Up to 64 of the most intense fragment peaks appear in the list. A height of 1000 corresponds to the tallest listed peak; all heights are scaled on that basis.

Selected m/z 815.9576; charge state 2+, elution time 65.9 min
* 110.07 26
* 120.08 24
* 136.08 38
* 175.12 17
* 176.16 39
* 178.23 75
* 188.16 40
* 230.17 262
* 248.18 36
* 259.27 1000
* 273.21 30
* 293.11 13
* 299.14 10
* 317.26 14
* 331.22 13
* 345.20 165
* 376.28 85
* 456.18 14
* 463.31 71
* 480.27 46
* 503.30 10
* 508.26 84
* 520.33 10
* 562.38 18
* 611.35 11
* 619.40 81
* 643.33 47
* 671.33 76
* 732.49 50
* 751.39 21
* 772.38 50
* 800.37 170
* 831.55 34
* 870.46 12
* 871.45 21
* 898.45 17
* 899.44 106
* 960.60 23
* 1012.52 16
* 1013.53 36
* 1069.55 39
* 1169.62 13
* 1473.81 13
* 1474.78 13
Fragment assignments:
y1 +K[+229.1629] 376.28
y2 +S 463.31
y3 +V 562.38
y4 +G 619.40
y5 +L 732.49
y6 +V 831.55
y7 +E 960.60
b1 +[+229.1629]-D 345.20
b2 +Y 508.26
b3 +Y 671.33
b4 +E 800.37
b5 +V 899.44
b6 +L 1012.52
b7 +G 1069.55
a2 480.27
a3 643.33
a4 772.38
a5 871.45
internal YYE 456.18
imm. Y 136.08
intact tag 230.17
Possible peptides:
1. [+229.1629]-DYYEVLGVSK[+229.1629]	0.99
PTMs: a TMT 6/10/11-plex tag on the N-terminus and a TMT 6/10/11-plex tag on K10
Theoretical neutral mass: 1629.9020 Da
Error: -0.8 ppm
Share of listed intensity explained: 50%
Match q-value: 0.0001
Protein match: Chaperone protein DnaJ (dnaJ, P17631)
Position in protein: 5-14
Species: Bacillus subtilis
Stretches of unproven order: none

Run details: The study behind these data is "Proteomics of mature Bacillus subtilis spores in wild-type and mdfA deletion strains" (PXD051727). The sample was obtained from Bacillus subtilis PY79. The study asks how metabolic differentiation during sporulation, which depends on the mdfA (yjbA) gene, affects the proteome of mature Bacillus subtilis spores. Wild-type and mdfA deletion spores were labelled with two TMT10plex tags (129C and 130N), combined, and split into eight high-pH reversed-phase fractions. The sample: strain: PY79; material: mature spores; extract: high pH reversed-phase peptide fraction; fraction: 4. The proteins had been digested by trypsin. Acquisition instrument: Orbitrap Fusion.